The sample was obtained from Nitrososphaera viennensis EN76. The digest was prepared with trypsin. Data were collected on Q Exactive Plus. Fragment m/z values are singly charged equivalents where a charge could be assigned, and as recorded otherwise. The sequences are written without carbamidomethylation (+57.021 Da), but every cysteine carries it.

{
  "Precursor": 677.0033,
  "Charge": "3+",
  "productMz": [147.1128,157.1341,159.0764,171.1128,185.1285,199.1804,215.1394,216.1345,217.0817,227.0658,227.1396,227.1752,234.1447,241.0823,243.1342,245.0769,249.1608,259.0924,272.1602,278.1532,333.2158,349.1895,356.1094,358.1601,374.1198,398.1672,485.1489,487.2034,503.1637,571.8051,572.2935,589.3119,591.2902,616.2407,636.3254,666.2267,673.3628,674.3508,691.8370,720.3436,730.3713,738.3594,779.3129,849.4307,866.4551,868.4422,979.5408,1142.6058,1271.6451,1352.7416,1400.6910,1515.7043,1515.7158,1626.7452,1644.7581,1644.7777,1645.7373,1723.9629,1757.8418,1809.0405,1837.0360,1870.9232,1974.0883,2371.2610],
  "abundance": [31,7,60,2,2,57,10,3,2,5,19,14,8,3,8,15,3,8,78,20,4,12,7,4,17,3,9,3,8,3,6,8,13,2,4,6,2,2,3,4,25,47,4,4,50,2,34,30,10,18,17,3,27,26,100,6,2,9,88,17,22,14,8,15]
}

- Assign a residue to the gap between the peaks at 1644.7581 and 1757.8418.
  gap=113.0837; residue=leucine or isoleucine (L/I); residue mass=113.0841

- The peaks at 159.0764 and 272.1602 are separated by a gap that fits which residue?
  The spacing comes out at 113.0838. That corresponds to leucine or isoleucine (L/I), residue mass 113.0841.

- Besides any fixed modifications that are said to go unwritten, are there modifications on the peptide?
  None to report.

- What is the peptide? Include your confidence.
  1) SALIEDEEYLKFNQAMK - 99%

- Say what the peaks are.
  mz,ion
147.1128,y1+
278.1532,y2+
349.1895,y3+
591.2902,y5+
738.3594,y6+
866.4551,y7+
979.5408,y8+
1142.6058,y9+
571.8051,y9++
1271.6451,y10+
636.3254,y10++
1400.6910,y11+
1515.7158,y12+
1644.7581,y13+
1757.8418,y14+
1870.9232,y15+
159.0764,b2+
272.1602,b3+
849.4307,y7-NH3+
691.8370,y11-H2O++
1626.7452,y13-H2O+
157.1341,AL-CO internal
185.1285,AL internal
199.1804,LI-CO internal
215.1394,IE-CO internal
217.0817,ED-CO internal
227.0658,ED-H2O internal
227.1752,LI internal
241.0823,EE-H2O internal
243.1342,IE internal
245.0769,ED internal
259.0924,EE internal
356.1094,EDE-H2O internal
358.1601,IED internal
374.1198,EDE internal
487.2034,IEDE internal
503.1637,EDEE internal

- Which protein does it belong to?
  Uncharacterized protein (NVIE_005330, A0A060HDC1), residues 292 to 308.